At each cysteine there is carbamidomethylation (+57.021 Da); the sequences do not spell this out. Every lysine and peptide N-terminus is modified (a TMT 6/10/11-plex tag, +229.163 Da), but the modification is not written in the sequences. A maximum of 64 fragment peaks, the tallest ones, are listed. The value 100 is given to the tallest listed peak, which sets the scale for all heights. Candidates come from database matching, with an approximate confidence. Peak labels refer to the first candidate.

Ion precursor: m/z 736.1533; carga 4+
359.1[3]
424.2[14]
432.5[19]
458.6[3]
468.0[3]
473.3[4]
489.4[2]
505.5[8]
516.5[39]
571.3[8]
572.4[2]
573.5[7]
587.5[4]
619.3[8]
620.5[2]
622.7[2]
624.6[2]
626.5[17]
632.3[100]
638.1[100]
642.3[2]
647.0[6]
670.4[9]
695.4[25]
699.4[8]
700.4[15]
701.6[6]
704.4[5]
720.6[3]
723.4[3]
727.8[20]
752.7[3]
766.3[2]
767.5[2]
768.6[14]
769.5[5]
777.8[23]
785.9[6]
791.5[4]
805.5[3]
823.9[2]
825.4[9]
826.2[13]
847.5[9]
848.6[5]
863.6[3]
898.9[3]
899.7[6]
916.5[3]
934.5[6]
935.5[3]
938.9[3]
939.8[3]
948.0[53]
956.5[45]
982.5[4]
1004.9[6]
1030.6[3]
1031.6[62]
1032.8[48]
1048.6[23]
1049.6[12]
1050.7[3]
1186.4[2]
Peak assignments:
571.3	y5
642.3	y6
805.5	y7
1031.6	y9
516.5	y9++
825.4	y12++
948.0	y14++
632.3	y14+++
670.4	y15+++
699.4	y16+++
700.4	b4
847.5	b5
424.2	b5++
1048.6	b7
777.8	b11++
956.5	b12++
1030.6	b7-H2O
768.6	y11++ or b11-H2O++
572.4	y5 13C
701.6	b4 13C
848.6	b5 13C
1049.6	b7 13C
What it could be:
1. DLELFSNPFNFKPEYAPISVR - very strong, 99%
PTMs: only the fixed ones | Molecular formula: C133[13C]8H211N29[15N]2O37 | Calculated monoisotopic mass: 2940.5791 Da | Share of listed intensity explained: 55% | Order not fixed by the main ion series: D1-L4, P8-F9, N10-F11, P13-E14, P17-R21

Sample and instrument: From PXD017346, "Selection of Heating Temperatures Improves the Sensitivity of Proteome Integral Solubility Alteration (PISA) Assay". The analysed material came from Homo sapiens. Sample conditions: material: cell line lysate. Digestion of the proteins employed trypsin. Acquisition: CID on Orbitrap Fusion. Low-resolution MS/MS; allow 0.5 m/z on fragment masses.